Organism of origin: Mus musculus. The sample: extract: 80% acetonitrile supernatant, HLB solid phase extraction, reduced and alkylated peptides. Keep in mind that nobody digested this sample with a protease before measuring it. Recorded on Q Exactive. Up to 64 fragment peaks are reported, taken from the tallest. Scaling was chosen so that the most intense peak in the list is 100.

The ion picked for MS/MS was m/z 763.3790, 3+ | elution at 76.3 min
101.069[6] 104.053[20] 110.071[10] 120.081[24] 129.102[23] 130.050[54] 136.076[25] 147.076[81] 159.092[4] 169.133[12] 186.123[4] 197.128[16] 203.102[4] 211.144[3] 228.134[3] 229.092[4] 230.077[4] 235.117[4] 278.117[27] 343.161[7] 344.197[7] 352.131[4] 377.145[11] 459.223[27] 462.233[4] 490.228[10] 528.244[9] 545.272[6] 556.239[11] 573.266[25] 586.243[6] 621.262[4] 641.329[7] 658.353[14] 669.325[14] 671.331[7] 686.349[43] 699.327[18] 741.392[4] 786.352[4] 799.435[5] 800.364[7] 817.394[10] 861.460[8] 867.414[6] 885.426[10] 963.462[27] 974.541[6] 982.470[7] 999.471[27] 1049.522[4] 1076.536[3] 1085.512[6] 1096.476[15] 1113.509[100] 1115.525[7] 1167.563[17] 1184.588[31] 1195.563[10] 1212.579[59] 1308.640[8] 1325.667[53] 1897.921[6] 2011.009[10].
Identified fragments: 104.053 [imm(M)] | 110.071 [imm(H)] | 120.081 [imm(F)] | 130.050 [y1-NH3] | 136.076 [imm(Y)] | 147.076 [y1] | 169.133 [internal PV-CO] | 197.128 [internal PV] | 211.144 [internal LP] | 228.134 [internal NL] | 229.092 [internal NN] | 230.077 [internal DN] | 235.117 [internal PH] | 278.117 [y2] | 343.161 [internal DNL] | 344.197 [internal PVF] | 352.131 [b3] | 377.145 [internal FDN] | 459.223 [internal PVFD] | 490.228 [internal FDNL] | 573.266 [internal PVFDN] | 586.243 [b5] | 671.331 [a6] | 686.349 [internal PVFDNL] | 699.327 [b6] | 786.352 [b7] | 867.414 [b8-H2O] | 885.426 [b8] | 963.462 [y8] | 999.471 [b9] | 1076.536 [y9] | 1085.512 [a10] | 1096.476 [b10-NH3] | 1113.509 [b10] | 1184.588 [a11] | 1195.563 [b11-NH3] | 1212.579 [b11] | 1308.640 [b12-NH3] | 1325.667 [b12] | 1897.921 [b17] | 2011.009 [b18]
Best candidate: MGYPHISVNNVLPVFDNLMQ [confident, 99%]
Modifications: none | Calculated mass: 2287.1129 Da | Share of listed intensity explained: 82% | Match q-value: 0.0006 | Order taken from the database: M1-Y3, P4-H5, P13-N17